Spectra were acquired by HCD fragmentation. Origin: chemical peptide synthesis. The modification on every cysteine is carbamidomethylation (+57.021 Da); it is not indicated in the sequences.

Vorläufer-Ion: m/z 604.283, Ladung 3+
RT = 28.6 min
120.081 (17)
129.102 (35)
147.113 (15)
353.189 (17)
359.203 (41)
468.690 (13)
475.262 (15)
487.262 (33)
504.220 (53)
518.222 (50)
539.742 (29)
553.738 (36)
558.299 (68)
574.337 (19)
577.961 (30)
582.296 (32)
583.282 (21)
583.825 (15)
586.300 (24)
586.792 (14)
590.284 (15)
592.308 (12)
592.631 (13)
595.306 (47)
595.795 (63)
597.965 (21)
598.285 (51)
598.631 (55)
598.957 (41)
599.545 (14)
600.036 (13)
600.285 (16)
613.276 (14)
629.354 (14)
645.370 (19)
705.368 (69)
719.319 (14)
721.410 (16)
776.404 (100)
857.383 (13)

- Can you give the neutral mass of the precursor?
  1809.827 Da. Working: subtract the proton mass 1.00728 from the m/z, then multiply by 3.

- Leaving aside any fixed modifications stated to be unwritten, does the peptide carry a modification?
  The answer is no.

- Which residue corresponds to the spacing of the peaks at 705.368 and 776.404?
  The step is 71.036; alanine (A) has residue mass 71.037 and matches it.

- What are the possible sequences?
  PFKCADCGVAFAQPSR
Confidence: 0.99

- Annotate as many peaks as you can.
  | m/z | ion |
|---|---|
| 120.081 | imm F |
| 353.189 | y(6)^2 |
| 359.203 | y(3) |
| 468.690 | b(8)^2 |
| 487.262 | y(4) |
| 518.222 | b(9)^2 |
| 553.738 | b(10)^2 |
| 558.299 | y(5) |
| 598.285 | p-H2O^3 |
| 705.368 | y(6) |
| 719.319 | b(6) |
| 776.404 | y(7) |

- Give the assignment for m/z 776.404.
  m/z 776.404: y(7), the last 7 residues (AFAQPSR), charge 1+.

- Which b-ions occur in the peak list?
  b6, b8, b9 and b10.

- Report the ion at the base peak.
  Identity of m/z 776.404: y(7) - the last 7 residues (AFAQPSR), charge 1+.